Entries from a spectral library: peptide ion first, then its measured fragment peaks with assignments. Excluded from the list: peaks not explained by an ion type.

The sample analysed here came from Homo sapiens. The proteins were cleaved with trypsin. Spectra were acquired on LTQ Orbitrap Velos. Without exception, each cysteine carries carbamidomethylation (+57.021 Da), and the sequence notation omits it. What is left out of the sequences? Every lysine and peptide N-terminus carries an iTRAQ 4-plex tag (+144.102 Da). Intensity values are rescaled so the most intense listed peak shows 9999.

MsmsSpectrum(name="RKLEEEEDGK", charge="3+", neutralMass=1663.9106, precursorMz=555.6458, mzs=[291.217,348.239,399.762,408.274,463.267,464.282,472.796,528.804,537.317,549.644,549.975,574.302,592.311,601.840,650.841,659.353,682.866,687.865,721.352,850.395], intensities=[1911,9510,865,3783,2588,1137,3033,927,3899,4435,9055,795,2053,2860,1254,9999,815,662,1701,1078], ann=["y(1)","y(2)","b(4)-NH3(2+)","b(4)(2+)","y(3)","b(5)-NH3(2+)","b(5)(2+)","b(6)-NH3(2+)","b(6)(2+)","precursor-H2O(3+)","precursor-NH3(3+)","y(4)-H2O","y(4)","b(7)(2+)","b(8)-NH3(2+)","b(8)(2+)","y(9)(2+)","b(9)(2+)","y(5)","y(6)"])
How sure: 0.99